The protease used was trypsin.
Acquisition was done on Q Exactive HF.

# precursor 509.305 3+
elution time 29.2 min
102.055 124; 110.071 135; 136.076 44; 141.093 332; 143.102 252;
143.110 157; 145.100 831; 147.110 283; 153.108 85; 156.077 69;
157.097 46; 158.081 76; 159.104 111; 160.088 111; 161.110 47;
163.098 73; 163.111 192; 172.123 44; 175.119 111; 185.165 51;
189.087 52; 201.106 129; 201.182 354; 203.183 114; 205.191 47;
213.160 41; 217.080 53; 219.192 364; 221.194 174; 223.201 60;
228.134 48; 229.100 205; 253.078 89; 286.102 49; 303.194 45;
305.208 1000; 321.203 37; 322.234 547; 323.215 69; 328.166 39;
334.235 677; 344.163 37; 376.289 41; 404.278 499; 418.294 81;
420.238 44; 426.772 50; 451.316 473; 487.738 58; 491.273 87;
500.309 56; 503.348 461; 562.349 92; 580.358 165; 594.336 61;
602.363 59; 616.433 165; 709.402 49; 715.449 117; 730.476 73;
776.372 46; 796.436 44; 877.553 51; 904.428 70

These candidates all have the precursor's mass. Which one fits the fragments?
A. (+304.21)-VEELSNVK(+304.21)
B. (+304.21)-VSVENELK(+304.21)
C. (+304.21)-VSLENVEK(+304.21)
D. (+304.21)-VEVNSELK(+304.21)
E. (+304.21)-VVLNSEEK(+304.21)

Answer: E ((+304.21)-VVLNSEEK(+304.21)). How many b and y ions match? 2 for A, 2 for B, 3 for C, 2 for D and 8 for E.

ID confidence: very high
Peak annotations:
ion	m/z
y1	451.316
y2	580.358
y3	709.402
y4	796.436
b1	404.278
b2	503.348
b3	616.433
b4	730.476
y2-H2O	562.349
a1	376.289
immonium E	102.055